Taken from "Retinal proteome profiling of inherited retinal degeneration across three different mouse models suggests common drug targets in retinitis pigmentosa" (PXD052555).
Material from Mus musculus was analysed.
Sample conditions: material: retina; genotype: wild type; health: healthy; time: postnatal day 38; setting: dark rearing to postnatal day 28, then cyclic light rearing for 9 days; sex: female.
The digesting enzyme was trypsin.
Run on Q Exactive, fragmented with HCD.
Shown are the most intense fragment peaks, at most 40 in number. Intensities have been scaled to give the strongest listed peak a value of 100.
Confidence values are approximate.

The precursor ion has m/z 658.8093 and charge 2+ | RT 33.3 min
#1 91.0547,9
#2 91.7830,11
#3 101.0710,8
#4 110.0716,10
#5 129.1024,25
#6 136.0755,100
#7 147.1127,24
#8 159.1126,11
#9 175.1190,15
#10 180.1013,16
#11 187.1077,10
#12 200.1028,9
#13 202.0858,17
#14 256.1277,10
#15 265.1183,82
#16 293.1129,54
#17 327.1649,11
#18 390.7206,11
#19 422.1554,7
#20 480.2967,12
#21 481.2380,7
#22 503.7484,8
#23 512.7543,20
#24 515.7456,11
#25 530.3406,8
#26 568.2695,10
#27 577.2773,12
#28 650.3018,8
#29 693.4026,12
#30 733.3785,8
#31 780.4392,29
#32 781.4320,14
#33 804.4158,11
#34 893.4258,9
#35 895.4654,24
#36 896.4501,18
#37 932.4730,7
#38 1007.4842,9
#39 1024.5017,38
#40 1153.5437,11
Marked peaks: y1 +K (147.11); y4 +NRL (530.34); y5 +Y (693.40); y6 +S (780.44); y6^2 (390.72); y7 +D (895.47); y8 +E (1024.50); y8^2 (512.75); y9 +E (1153.54); y9^2 (577.28); b2 +YE (293.11); b3 +E (422.16); y1-H2O (129.10); y8-NH3 (1007.48); y8-H2O^2 (503.75); y9-H2O^2 (568.27); a2 (265.12); p-NH3^2 (650.30); imm Y (136.08)
Top candidate: YEEDSYNRLK
Certainty: 99%
Formula: C57H85N15O21 | Precursor error: -0.3 ppm | Bond coverage: 7 of 9 | Protein: Farnesyl pyrophosphate synthase (Fdps, Q920E5) | Stretches of unproven order: N7-L9